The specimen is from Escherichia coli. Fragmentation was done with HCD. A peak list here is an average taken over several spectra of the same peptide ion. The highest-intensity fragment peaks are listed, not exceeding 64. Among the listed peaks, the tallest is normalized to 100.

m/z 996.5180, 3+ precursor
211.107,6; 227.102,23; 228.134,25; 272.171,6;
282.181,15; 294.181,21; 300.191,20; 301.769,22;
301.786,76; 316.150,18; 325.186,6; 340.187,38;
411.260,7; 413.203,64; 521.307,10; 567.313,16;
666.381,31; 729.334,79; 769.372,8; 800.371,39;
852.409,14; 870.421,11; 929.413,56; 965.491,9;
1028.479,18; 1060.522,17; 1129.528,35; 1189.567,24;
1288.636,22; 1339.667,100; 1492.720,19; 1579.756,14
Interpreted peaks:
- 211.107: b_2-NH3
- 227.102: int PE
- 228.134: b_2
- 272.171: y_2
- 325.186: b_3
- 340.187: int PEI
- 411.260: int PITV
- 567.313: b_5
- 666.381: b_6
- 729.334: y_6
- 800.371: y_7
- 929.413: y_8
- 1028.479: y_9
- 1129.528: y_10
- 1339.667: y_12
Putative peptide: VQPEIVPVGATIDDTLPITVEAPEAC[Carbamidomethyl]PR
Probability: 90%
Mods: carbamidomethylation on C26 | Chemical formula: C131H215N33O44S | Calculated mass: 2986.5321 Da | Matched intensity: 56% | Protein match: Phenylalanine--tRNA ligase beta subunit (pheT, P07395) | Order taken from the database: V1-Q2, E4-I5, P7-L16, P17-I18, P23-C26, P27-R28